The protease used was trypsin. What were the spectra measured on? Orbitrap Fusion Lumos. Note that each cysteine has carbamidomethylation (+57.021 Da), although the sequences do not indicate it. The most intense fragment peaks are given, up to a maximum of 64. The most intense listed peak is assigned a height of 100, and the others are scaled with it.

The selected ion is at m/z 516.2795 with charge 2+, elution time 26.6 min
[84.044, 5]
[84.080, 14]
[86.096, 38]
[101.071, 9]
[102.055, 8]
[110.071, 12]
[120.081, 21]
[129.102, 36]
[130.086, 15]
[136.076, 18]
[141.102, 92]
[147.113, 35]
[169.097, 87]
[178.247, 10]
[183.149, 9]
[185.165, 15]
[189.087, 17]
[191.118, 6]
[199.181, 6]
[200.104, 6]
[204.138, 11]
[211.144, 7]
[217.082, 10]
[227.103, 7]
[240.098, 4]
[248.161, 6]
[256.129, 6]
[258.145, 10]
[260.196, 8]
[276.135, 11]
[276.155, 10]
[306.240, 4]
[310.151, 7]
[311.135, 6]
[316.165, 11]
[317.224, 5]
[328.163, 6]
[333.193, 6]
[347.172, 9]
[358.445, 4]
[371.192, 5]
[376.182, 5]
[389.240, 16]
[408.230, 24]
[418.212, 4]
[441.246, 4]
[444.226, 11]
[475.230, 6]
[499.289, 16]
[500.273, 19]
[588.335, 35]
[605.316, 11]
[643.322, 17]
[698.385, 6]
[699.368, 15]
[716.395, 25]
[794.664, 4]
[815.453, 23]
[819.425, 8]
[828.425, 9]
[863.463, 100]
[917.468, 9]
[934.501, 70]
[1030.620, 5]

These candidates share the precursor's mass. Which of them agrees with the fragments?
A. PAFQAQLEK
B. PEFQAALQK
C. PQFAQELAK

A, namely PAFQAQLEK. Ion matches (b and y): 11 for A, 3 for B and 4 for C.

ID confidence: 99%
Marked peaks:
84.044 → immonium E-H2O
84.080 → immonium K-NH3
86.096 → immonium L/I
101.071 → immonium Q
102.055 → immonium E
120.081 → immonium F
129.102 → y1-H2O
130.086 → y1-NH3
141.102 → a2
147.113 → y1
169.097 → b2
200.104 → int QA
258.145 → y2-H2O
276.135 → int FQ
276.155 → y2
316.165 → b3
328.163 → int QAQ
347.172 → int AFQ
371.192 → int QLE
389.240 → y3
441.246 → int QAQL
444.226 → b4
475.230 → int FQAQ
499.289 → y4-H2O
500.273 → y4-NH3
588.335 → y5
643.322 → b6
698.385 → y6-H2O
699.368 → y6-NH3
716.395 → y6
863.463 → y7
917.468 → y8-NH3
934.501 → y8